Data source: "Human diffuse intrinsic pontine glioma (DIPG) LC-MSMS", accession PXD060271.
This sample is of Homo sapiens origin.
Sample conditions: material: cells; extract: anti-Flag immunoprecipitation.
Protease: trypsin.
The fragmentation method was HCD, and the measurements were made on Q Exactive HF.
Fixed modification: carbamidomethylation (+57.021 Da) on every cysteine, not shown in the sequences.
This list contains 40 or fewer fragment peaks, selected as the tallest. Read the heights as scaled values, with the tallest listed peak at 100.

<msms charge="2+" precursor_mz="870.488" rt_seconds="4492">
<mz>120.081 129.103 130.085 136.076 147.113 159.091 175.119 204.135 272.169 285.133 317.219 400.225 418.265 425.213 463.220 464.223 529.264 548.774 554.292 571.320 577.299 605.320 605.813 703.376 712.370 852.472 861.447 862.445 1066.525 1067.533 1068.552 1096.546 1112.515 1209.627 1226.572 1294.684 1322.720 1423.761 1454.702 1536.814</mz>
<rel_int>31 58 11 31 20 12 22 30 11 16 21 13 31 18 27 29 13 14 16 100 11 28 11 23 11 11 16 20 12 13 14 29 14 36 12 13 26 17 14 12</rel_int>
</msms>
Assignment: RKDFVSEAYLITLGK
Confidence in the match: 0.50
Runners-up: RKDFVSEAYLLTLGK 0.50
Marked peaks (first sequence): 129.10 is y1-H2O, 1209.63 is b10, 120.08 is imm F, 418.27 is y4, 136.08 is imm Y, 204.14 is y2, 1096.55 is b9, 605.32 is b10^2+, 463.22 is FVSE internal, 1322.72 is b11, 703.38 is b12-H2O^2+, 317.22 is y3, 147.11 is y1, 862.45 is b7, 1423.76 is b12, 1068.55 is a9, 548.77 is b9^2+, 400.23 is b3, 130.09 is y1-NH3, 712.37 is b12^2+